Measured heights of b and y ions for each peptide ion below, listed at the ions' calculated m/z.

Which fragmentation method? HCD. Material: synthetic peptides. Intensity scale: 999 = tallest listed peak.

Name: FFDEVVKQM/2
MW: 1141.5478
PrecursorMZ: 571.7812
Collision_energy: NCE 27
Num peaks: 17
150.058 200 y1
278.117 164 y2
295.144 422 b2
406.212 513 y3
410.171 261 b3
497.256 46 b8^2
498.247 46 y8^2
505.280 360 y4
539.214 134 b4
604.349 243 y5
638.282 194 b5
733.391 250 y6
737.350 111 b6
848.418 999 y7
865.445 87 b7
993.504 101 b8
995.487 243 y8

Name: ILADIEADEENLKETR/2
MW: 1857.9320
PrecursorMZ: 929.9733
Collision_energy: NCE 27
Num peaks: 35
175.119 104 y1
227.175 547 b2
276.167 421 y2
298.213 137 b3
405.209 333 y3
413.239 901 b4
509.762 16 y8^2
526.324 208 b5
533.304 287 y4
567.275 17 y9^2
602.794 56 y10^2
646.388 88 y5
655.366 178 b6
667.315 156 y11^2
723.857 317 y12^2
726.403 90 b7
760.431 199 y6
781.371 371 y13^2
816.889 999 y14^2
841.430 141 b8
873.431 301 y15^2
889.474 210 y7
970.473 41 b9
1018.516 382 y8
1099.515 29 b10
1133.543 479 y9
1204.580 746 y10
1213.558 39 b11
1326.642 67 b12
1333.623 889 y11
1446.707 162 y12
1561.734 152 y13
1583.780 85 b14
1632.771 237 y14
1684.828 23 b15

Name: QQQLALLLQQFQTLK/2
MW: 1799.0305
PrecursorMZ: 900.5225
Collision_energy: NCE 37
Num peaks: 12
147.113 547 y1
257.124 999 b2
260.197 381 y2
361.245 448 y3
385.183 340 b3
489.303 213 y4
636.372 491 y5
764.430 228 y6
892.489 262 y7
1005.573 357 y8
1118.657 203 y9
1231.741 225 y10

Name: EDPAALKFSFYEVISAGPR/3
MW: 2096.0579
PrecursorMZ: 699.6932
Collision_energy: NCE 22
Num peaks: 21
272.172 118 y2
300.677 170 y6^2
329.193 514 y3
350.211 60 y7^2
400.230 434 y4
414.732 50 y8^2
487.262 999 y5
496.264 95 y9^2
553.779 53 b10^2
569.798 31 y10^2
600.346 943 y6
635.311 113 b11^2
749.367 579 b13^2
805.909 181 b14^2
828.457 214 y8
849.425 124 b15^2
884.943 57 b16^2
991.521 84 y9
1106.552 80 b10
1398.658 74 b12
1497.726 88 b13

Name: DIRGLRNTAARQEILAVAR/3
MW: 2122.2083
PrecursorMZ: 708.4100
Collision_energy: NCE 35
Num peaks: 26
175.119 999 y1
246.156 62 y2
345.224 41 y3
356.217 26 b6^2
385.219 102 b3
413.238 25 b7^2
416.262 98 y4
450.269 16 y8^2
529.346 134 y5
555.325 112 b5
563.838 34 y10^2
599.357 53 y11^2
612.850 80 b11^2
642.430 193 y6
649.881 86 y12^2
676.879 50 b12^2
706.902 119 y13^2
711.426 54 b6
741.400 70 b13^2
771.472 103 y7
825.469 45 b7
870.005 102 y16^2
890.003 43 b16^2
899.531 146 y8
939.537 82 b17^2
975.056 93 b18^2

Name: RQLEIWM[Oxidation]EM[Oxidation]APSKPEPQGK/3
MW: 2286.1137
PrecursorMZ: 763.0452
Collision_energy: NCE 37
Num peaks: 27
147.113 104 y1
204.134 279 y2
285.167 34 b2
332.193 79 y3
392.222 41 y7^2
398.251 69 b3
413.732 74 b6^2
429.246 999 y4
484.264 93 y9^2
487.250 91 b7^2
519.783 111 y10^2
527.294 587 b4
551.771 30 b8^2
558.288 43 y5
593.300 57 y11^2
625.289 22 b9^2
640.378 734 b5
655.341 668 y6
783.436 92 y7
826.457 574 b6
870.468 126 y8
967.521 434 y9
973.492 115 b7
1038.558 280 y10
1102.535 156 b8
1185.593 50 y11
1320.608 41 b10